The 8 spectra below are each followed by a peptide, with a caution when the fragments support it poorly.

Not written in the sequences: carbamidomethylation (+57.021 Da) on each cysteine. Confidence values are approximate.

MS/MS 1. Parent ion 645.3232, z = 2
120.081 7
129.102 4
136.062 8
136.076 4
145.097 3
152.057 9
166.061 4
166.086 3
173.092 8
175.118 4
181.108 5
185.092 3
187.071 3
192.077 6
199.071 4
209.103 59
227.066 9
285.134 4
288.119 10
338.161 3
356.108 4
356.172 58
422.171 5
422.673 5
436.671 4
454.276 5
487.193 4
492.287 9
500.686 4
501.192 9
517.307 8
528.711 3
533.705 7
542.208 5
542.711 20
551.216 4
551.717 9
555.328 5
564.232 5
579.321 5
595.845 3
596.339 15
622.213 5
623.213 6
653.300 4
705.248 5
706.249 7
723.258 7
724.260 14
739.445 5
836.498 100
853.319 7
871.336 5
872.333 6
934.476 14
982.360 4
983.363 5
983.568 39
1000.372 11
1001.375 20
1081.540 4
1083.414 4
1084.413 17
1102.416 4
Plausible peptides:
  AHFPAITPLS[Phospho]R (tentative)
  AHFPAIT[Phospho]PLSR (tentative)
The site of the modification is ambiguous.
Precursor neutral mass: 1288.632 Da
Ions assigned, assuming the first:
  120.081 immonium F
  175.118 y1
  181.108 a2
  209.103 b2
  285.134 int(HF)
  338.161 b3-H2O
  356.172 b3
  454.276 y4-H3PO4
  492.287 y9-H3PO4²⁺
  555.328 y5-H3PO4
  596.339 precursor-H3PO4²⁺
  653.300 y5
  739.445 y7-H3PO4
  836.498 y8-H3PO4
  934.476 y8
  983.568 y9-H3PO4
  1081.540 y9

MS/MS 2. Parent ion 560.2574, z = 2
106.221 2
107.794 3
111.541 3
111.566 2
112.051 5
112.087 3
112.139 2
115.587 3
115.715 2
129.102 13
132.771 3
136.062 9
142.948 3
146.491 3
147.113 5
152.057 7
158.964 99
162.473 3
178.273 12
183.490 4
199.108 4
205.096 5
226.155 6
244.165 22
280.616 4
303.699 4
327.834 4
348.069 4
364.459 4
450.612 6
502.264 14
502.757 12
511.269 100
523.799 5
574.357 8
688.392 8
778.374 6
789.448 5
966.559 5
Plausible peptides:
  S[Phospho]YTNTTKPK (firm)
Precursor error: -0.6 ppm
Precursor neutral mass: 1118.500 Da
Ions assigned:
  129.102 y1-H2O
  147.113 y1
  226.155 y2-H2O
  244.165 y2
  511.269 precursor-H3PO4²⁺
  574.357 y5
  778.374 b7-H3PO4
  789.448 y7

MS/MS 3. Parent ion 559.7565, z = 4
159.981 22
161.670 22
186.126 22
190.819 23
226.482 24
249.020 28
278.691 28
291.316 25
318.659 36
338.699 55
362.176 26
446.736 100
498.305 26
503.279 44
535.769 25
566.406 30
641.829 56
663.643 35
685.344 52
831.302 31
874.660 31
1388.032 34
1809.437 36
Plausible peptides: unknown
Precursor neutral mass: 2234.997 Da

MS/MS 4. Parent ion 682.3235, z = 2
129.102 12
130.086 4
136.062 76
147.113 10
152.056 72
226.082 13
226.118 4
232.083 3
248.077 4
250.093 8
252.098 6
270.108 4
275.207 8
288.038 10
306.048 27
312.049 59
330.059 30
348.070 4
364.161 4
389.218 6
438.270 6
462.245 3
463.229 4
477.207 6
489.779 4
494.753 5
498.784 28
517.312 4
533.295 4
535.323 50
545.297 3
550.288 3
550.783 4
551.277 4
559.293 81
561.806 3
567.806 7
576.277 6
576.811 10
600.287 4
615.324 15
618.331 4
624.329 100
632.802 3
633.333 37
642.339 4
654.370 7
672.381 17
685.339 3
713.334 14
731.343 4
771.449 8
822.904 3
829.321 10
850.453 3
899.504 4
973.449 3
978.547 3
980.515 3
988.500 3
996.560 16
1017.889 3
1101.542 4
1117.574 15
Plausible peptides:
  [Acetyl]-ASS[Phospho]PQVHPYKK (good)
Precursor error: -0.6 ppm
Precursor neutral mass: 1362.632 Da
Ions assigned:
  129.102 y1-H2O
  130.086 y1-NH3
  147.113 y1
  270.108 b3-H3PO4
  275.207 y2
  389.218 int(PYK)
  438.270 y3
  462.245 int(PQVH)
  498.784 y8²⁺
  517.312 y4-H2O
  533.295 y9-H3PO4²⁺
  535.323 y4
  559.293 int(PQVHP)
  576.811 y10-H3PO4²⁺
  633.333 precursor-H3PO4²⁺
  672.381 y5
  731.343 b7-H3PO4
  771.449 y6
  829.321 b7
  899.504 y7
  996.560 y8

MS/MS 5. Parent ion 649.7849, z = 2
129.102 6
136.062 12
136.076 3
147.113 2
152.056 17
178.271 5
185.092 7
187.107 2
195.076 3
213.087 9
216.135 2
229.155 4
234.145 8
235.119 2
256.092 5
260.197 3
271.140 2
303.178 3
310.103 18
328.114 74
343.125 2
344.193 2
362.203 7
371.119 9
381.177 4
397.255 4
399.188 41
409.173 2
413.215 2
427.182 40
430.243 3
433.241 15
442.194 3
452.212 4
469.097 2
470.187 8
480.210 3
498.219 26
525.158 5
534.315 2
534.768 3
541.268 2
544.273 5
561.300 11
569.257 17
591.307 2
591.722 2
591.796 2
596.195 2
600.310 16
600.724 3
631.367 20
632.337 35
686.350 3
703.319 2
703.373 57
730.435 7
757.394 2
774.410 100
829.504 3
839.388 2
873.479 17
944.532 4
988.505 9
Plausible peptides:
  [Acetyl]-S[Phospho]TDVAAAQAQSK (tentative)
  [Acetyl]-ST[Phospho]DVAAAQAQSK (tentative)
The site of the modification is ambiguous.
Precursor neutral mass: 1297.555 Da
Ions assigned, assuming the first:
  129.102 y1-H2O
  147.113 y1
  213.087 b2-H3PO4
  216.135 y2-H2O
  234.145 y2
  271.140 int(AAQ)
  328.114 b3-H3PO4
  344.193 y3-H2O
  362.203 y3
  427.182 b4-H3PO4
  433.241 y4
  498.219 b5-H3PO4
  525.158 b4
  544.273 y5-NH3
  561.300 y5
  569.257 b6-H3PO4
  596.195 b5
  632.337 y6
  686.350 y7-NH3
  703.373 y7
  774.410 y8
  839.388 b9-H3PO4
  873.479 y9
  988.505 y10

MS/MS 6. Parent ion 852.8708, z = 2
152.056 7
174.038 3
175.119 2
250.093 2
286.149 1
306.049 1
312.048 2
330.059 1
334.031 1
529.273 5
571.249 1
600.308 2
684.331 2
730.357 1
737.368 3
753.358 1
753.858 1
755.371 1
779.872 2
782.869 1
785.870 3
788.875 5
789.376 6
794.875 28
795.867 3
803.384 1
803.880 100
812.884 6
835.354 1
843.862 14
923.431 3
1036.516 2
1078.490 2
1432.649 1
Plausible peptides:
  ERESS[Phospho]IGEHAPGAER (tentative)
  ERES[Phospho]SIGEHAPGAER (tentative)
The site of the modification is ambiguous.
Precursor neutral mass: 1703.727 Da
Ions assigned, assuming the first:
  175.119 y1
  286.149 b2
  529.273 y5
  571.249 b5-H3PO4
  600.308 y6
  684.331 b6-H3PO4
  737.368 y7
  803.880 precursor-H3PO4²⁺
  843.862 precursor-H2O²⁺
  923.431 y9
  1036.516 y10
  1078.490 b10-H3PO4
  1432.649 b14-H3PO4

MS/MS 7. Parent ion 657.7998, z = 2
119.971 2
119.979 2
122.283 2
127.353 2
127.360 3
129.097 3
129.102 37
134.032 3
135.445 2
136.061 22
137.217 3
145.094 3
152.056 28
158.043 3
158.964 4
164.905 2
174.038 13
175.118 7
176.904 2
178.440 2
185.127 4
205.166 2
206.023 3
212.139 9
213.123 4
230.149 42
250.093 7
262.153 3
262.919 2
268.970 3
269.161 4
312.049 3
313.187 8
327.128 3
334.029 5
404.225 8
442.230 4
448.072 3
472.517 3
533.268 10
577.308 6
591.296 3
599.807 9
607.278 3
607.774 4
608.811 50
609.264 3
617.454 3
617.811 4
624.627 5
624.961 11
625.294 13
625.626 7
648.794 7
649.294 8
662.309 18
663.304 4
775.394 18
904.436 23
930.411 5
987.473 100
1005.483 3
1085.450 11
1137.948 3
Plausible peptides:
  TKT[Phospho]ELEETQR (firm)
Precursor error: -1.0 ppm
Precursor neutral mass: 1313.585 Da
Ions assigned:
  175.118 y1
  212.139 b2-H2O
  213.123 b2-NH3
  230.149 b2
  313.187 b3-H3PO4
  404.225 y3
  442.230 b4-H3PO4
  533.268 y4
  607.278 y9²⁺
  607.774 y9²⁺ isotope
  608.811 precursor-H3PO4²⁺
  648.794 precursor-H2O²⁺
  649.294 precursor-H2O²⁺ isotope
  662.309 y5
  663.304 y5 isotope
  775.394 y6
  904.436 y7
  987.473 y8-H3PO4
  1085.450 y8

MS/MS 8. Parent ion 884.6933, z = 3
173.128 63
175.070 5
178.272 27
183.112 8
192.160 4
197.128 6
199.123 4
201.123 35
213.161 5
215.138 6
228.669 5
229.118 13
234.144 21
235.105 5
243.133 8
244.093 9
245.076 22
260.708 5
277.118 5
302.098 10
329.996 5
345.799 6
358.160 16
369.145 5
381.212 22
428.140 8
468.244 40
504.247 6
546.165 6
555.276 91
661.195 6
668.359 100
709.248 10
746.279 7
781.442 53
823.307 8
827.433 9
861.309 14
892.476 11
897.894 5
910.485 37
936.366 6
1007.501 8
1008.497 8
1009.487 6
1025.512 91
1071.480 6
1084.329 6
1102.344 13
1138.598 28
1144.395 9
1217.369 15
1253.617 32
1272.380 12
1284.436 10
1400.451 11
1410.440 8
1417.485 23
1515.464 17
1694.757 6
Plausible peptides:
  SLNGEEDDES[Phospho]DQDLDEILSSFSK (good)
  S[Phospho]LNGEEDDESDQDLDEILSSFSK (speculative)
The site of the modification is ambiguous.
Precursor error: -2.5 ppm
Precursor neutral mass: 2651.058 Da
Ions assigned, assuming the first:
  173.128 a2
  175.070 int(SS)
  183.112 b2-H2O
  201.123 b2
  215.138 int(EI-CO)
  229.118 int(DL)
  234.144 y2
  235.105 int(SF)
  243.133 int(EI)
  244.093 int(DQ)
  245.076 int(ED)
  358.160 int(LDE)
  381.212 y3
  468.244 y4
  555.276 y5
  668.359 y6
  781.442 y7
  892.476 y8-H2O
  910.485 y8
  1007.501 y9-H2O
  1008.497 y9-H2O isotope
  1009.487 y9-H2O 2nd isotope
  1025.512 y9
  1138.598 y10
  1253.617 y11
  1694.757 y15-H3PO4

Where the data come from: The study covers Saccharomyces cerevisiae and Homo sapiens. Instrument for these spectra: Orbitrap Fusion Lumos.